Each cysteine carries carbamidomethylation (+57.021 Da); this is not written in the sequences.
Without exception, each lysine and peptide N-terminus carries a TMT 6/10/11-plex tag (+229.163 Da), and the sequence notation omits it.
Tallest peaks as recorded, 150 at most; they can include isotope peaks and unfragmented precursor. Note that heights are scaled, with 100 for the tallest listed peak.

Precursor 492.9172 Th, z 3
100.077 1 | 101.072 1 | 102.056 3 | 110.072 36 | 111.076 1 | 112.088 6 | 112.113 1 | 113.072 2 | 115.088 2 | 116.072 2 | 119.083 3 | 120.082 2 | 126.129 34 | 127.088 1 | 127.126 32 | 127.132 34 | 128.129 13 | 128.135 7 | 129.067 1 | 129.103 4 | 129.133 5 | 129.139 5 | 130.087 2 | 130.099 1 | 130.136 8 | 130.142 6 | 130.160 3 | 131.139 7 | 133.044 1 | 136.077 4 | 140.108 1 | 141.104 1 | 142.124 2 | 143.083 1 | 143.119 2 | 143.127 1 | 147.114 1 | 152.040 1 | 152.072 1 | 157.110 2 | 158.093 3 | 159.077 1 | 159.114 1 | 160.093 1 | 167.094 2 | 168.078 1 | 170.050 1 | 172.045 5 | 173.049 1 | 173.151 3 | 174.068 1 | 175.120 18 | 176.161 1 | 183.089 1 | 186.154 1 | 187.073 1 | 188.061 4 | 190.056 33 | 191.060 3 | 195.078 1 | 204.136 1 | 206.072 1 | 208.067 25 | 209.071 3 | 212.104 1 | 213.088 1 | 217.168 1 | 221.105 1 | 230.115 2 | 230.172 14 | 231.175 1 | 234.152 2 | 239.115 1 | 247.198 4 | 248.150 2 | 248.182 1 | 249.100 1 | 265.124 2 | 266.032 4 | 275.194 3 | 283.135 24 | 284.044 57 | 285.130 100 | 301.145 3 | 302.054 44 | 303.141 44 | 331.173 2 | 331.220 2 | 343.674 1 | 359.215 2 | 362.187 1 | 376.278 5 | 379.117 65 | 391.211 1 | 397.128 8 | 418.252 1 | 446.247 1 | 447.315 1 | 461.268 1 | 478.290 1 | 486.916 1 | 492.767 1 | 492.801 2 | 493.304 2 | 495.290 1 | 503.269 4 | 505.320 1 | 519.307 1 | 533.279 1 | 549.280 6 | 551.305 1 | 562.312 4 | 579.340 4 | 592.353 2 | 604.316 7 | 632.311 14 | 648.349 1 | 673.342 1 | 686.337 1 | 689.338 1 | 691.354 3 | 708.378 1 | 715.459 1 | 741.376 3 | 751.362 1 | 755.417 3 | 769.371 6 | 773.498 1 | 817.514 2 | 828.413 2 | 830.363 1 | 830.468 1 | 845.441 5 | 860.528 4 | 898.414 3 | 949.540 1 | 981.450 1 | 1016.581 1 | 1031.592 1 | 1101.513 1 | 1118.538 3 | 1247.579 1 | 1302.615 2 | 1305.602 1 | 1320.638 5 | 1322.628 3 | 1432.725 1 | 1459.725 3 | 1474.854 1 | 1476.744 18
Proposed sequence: ESGEHETFRR
Certainty: near certain
Other contenders: none close
PTMs: only the fixed ones
Chemical formula: C59[13C]4H98N19[15N]O21
Calculated monoisotopic mass: 1475.7320 Da
Error: -1.5 ppm
Matched intensity: 36%
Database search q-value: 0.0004
Protein match: Transcription termination/antitermination protein NusA (nusA, Q0K9B8)
Taxon: Cupriavidus necator
Fragment matches: 175.120 = y1 | 331.220 = y2 | 478.290 = y3 | 579.340 = y4 | 708.378 = y5 | 845.441 = y6 | 1118.538 = y9 | 359.215 = b1 | 446.247 = b2 | 503.269 = b3 | 632.311 = b4 | 769.371 = b5 | 898.414 = b6 | 157.110 = y1-H2O | 158.093 = y1-NH3 | 461.268 = y3-NH3 | 562.312 = y4-NH3 | 691.354 = y5-NH3 | 828.413 = y6-NH3 | 1101.513 = y9-NH3 | 751.362 = b5-H2O | 981.450 = b7-H2O | 418.252 = a2 | 604.316 = a4 | 741.376 = a5 | 486.916 = prec-H2O 3+ | 1476.744 = prec | 102.056 = imm E | 110.072 = imm H | 112.088 = imm R-NH3 | 120.082 = imm F | 230.172 = tag ion | 126.129 = reporter ion | 127.126 = reporter ion | 127.132 = reporter ion | 128.129 = reporter ion | 128.135 = reporter ion | 129.133 = reporter ion | 129.139 = reporter ion | 130.136 = reporter ion | 130.142 = reporter ion | 131.139 = reporter ion | 111.076 = imm H isotope | 231.175 = tag ion isotope

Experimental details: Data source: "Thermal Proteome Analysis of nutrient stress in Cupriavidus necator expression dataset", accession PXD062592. Sample origin: Cupriavidus necator H16. The sample: strain: H16; material: cells. Enzyme: trypsin. The mass spectrometer used for acquisition was Q Exactive. Multiply charged fragments may be listed at their singly charged m/z, since the data were charge-deconvoluted.